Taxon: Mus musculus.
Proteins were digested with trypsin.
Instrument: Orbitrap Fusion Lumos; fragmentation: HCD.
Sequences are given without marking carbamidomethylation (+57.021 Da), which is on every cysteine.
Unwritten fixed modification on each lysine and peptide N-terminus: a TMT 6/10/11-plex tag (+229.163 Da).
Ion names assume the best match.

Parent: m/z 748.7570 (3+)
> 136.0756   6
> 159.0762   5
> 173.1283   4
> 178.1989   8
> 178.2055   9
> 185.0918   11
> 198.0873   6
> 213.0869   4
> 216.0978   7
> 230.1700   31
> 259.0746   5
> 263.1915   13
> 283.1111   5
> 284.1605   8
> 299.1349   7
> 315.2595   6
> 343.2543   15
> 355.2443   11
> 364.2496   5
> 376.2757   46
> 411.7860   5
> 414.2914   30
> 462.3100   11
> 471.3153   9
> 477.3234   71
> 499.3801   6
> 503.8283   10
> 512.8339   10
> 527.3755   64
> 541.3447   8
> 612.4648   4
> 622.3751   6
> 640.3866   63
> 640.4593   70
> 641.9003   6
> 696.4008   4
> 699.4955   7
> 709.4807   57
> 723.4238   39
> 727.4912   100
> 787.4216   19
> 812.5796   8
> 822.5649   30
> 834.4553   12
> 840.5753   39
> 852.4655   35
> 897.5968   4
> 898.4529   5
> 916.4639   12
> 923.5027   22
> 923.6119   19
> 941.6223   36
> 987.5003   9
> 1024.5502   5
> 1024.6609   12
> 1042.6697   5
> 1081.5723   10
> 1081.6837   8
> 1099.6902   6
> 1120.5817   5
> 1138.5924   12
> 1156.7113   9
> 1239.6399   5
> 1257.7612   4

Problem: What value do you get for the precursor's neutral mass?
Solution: 2243.249 Da = 3 × (m/z − 1.00728).

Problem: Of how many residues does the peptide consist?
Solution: Its length is 17 residues.

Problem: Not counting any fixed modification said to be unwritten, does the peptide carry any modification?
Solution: Yes, record oxidation on M14.

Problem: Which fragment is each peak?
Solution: y1 +K = 376.2757; y2 +T = 477.3234; y3 +Y = 640.3866; y4 +M(+15.99) = 787.4216; y5 +E = 916.4639; y6 +A = 987.5003; b1 +L = 343.2543; b2 +A = 414.2914; b3 +L = 527.3755; b4 +L = 640.4593; b5 +S = 727.4912; b6 +L = 840.5753; b7 +T = 941.6223; b8 +T = 1042.6697; b9 +G = 1099.6902; b10 +G = 1156.7113; b11 +T = 1257.7612; y3-H2O = 622.3751; y4-CH4SO = 723.4238; y5-CH4SO = 852.4655; y5-H2O = 898.4529; y6-CH4SO = 923.5027; y7-CH4SO = 1024.5502; y8-CH4SO = 1081.5723; y9-CH4SO = 1138.5924; y10-CH4SO = 1239.6399; b5-H2O = 709.4807; b6-H2O = 822.5649; b7-H2O = 923.6119; b8-H2O = 1024.6609; b9-H2O = 1081.6837; a1 = 315.2595; a3 = 499.3801; a4 = 612.4648; a5 = 699.4955; a6 = 812.5796; internal TG = 159.0762; internal TGG-H2O = 198.0873; internal TGG = 216.0978; imm. Y = 136.0756; tag ion = 230.1700

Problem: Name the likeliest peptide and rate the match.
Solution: LALLSLTTGGTAEM(+15.99)YTK [99%]

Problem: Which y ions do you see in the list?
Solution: y1, y2, y3, y4, y5 and y6.

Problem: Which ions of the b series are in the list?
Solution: b1, b2, b3, b4, b5, b6, b7, b8, b9, b10 and b11.

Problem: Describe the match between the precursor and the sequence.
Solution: A theoretical m/z of 748.7569 puts the error at +0.1 ppm.

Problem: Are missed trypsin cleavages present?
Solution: There are none.